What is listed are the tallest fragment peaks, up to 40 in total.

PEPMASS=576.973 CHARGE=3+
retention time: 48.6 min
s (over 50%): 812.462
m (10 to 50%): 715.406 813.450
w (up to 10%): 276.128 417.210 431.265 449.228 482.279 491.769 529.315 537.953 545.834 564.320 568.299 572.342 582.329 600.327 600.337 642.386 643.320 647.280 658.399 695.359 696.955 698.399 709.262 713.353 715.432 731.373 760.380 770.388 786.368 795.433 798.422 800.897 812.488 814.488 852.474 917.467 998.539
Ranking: {"LGTGASLMWPGNIVQGK": "90%"}
Formula: C77H125N21O22S
Intensity explained: 58%
Bond coverage: 6 of 16
Observed mass: 1727.897 Da
Fragment annotation: 431.265: y4, 658.399: y6, 715.406: y7, 812.462: y8, 998.539: y9, 600.337: b7, 731.373: b8, 917.467: b9, 795.433: y8-17, 582.329: b7-18, 713.353: b8-18, 572.342: a7

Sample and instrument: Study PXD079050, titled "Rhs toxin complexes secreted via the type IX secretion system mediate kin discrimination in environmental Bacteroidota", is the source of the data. Organism: Chryseobacterium nematophagum. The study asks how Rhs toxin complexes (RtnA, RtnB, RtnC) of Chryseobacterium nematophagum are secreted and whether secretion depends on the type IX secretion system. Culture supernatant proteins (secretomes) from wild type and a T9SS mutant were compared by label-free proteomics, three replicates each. Conditions of this sample: material: culture supernatant (secreted proteins); genotype: wild type; time: overnight culture; extract: TCA precipitation. Proteins were proteolysed with trypsin. Which instrument? timsTOF HT.